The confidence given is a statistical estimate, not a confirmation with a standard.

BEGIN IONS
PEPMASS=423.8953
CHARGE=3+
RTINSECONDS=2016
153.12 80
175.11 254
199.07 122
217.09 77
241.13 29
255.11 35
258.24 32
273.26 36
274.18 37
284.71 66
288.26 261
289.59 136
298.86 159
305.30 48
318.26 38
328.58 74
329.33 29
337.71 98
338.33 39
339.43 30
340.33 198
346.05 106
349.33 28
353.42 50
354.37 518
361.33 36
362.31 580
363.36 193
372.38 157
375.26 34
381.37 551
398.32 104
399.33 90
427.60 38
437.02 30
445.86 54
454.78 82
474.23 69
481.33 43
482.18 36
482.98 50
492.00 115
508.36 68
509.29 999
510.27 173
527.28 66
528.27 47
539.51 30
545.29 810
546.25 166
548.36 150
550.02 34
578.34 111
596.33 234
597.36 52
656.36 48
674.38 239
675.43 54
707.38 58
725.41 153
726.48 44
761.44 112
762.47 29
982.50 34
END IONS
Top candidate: (+304.21)-GFSEEQLR (99%)
Chemical formula: C48[13C]7H88N15[15N]O18 | Mass error: -2.1 ppm | Bond coverage: 6 of 7 | Stretches of unproven order: E5-Q6
Matched peaks:
- 509.29: b2
- 545.29: y4
- 362.31: b1
- 381.37: y6(2+)
- 354.37: b4-18(2+)
- 288.26: y2
- 175.11: y1
- 674.38: y5
- 596.33: b3
- 510.27: b2+i
- 546.25: y4+i
- 298.86: b3(2+)
- 372.38: y6-18(2+)
- 725.41: b4
- 548.36: b7(2+)
- 492.00: b6(2+)
- 761.44: y6
- 578.34: b3-18
- 398.32: y3-18
- 337.71: y5(2+)
- 454.78: y7(2+)
- 527.28: y4-18
- 707.38: b4-18
- 675.43: y5+i
- 597.36: b3+i
- 656.36: y5-18
- 726.48: b4+i
- 481.33: a2
- 273.26: y4(2+)
- 982.50: b6
- 762.47: y6+i

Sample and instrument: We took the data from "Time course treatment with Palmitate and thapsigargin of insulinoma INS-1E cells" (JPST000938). Sample organism: Rattus rattus. Experimental condition: material: INS-1E insulinoma cells; strain: INS-1E. The digest was prepared with trypsin. Which instrument and fragmentation? LTQ Orbitrap Velos and CID. Expect fragment mass errors of up to 0.5 m/z.